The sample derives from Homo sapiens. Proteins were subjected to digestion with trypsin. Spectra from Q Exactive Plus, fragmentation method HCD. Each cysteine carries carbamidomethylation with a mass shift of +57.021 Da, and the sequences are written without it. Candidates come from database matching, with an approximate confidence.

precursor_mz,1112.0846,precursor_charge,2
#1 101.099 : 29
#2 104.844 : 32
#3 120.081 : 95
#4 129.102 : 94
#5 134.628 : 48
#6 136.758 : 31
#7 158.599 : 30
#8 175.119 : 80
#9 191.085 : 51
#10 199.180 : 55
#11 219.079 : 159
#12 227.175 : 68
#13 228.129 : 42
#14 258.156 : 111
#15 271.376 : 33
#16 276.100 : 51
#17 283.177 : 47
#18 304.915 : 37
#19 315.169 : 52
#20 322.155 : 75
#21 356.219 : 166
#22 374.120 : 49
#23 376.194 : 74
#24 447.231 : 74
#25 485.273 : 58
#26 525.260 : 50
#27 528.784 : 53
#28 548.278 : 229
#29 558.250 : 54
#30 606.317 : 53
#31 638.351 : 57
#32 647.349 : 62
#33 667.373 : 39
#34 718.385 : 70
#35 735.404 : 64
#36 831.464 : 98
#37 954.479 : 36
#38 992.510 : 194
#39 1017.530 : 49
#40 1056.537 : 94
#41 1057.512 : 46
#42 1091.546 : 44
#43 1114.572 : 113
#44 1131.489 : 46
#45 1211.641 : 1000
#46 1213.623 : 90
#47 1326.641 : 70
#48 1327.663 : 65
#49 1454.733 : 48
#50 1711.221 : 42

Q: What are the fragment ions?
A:
175.119  y_1 +R
376.194  y_3 +NS
447.231  y_4 +A
548.278  y_5 +T
647.349  y_6 +V
718.385  y_7 +A
831.464  y_8 +L
1017.530  y_10 +GE
1114.572  y_11 +P
1211.641  y_12 +P
606.317  y_12 2+
1326.641  y_13 +D
1454.733  y_14 +Q
227.175  b_2 +IL
356.219  b_3 +E
638.351  b_7-H2O
199.180  a_2

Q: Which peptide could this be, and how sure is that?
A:
1. ILEVGGSLQDPPGELAVTANSR | 0.99

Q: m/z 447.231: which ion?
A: The ion y_4 gives the peak at m/z 447.231; it corresponds to the last 4 residues (ANSR), charge 1+.

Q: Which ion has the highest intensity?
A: The peak at m/z 1211.641 is the ion y_12, which here means the last 12 residues (PPGELAVTANSR), charge 1+.

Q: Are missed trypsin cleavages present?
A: None.

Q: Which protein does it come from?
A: Protein unc-45 homolog A (UNC45A, Q9H3U1), residues 347 to 368.